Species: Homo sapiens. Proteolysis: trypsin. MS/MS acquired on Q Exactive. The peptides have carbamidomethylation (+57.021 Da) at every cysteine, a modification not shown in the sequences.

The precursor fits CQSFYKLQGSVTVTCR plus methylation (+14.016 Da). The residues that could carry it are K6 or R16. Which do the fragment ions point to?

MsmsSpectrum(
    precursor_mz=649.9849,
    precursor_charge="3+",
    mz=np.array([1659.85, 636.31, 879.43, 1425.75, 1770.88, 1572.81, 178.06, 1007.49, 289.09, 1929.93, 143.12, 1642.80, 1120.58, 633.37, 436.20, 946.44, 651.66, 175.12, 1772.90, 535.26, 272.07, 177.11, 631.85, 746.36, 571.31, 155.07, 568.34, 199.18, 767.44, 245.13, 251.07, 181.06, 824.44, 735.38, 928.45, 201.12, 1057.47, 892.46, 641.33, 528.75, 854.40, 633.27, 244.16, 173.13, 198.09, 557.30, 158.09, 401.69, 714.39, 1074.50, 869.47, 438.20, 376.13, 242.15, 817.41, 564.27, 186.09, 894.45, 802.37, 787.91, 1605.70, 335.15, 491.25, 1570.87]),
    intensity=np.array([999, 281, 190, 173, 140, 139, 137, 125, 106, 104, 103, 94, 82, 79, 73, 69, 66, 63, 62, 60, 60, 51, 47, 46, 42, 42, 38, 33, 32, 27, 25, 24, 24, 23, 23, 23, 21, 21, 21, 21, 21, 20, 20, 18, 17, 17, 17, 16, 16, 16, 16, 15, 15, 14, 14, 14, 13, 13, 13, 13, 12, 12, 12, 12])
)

Localization to K6 is in line with y5+ at 636.31, y8+ at 879.43 and y9+ at 1007.49; localization to R16 is not. Site: K6. Peptide: CQSFYK[Methyl]LQGSVTVTCR.

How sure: probable
Interpreted peaks: y1-NH3+ at 158.09, internal-VT-CO at 173.13, y1+ at 175.12, internal-QG at 186.09, internal-VT at 201.12, internal-LQ at 242.15, b2-NH3+ at 272.07, b2+ at 289.09, y2+ at 335.15, b3+ at 376.13, y3+ at 436.20, y4+ at 535.26, y11++ at 631.85, y5+ at 636.31, y6+ at 735.38, y8+ at 879.43, y15++ at 894.45, y9+ at 1007.49, y10+ at 1120.58, y12+ at 1425.75, y13+ at 1572.81, y14+ at 1659.85, y15-NH3+ at 1770.88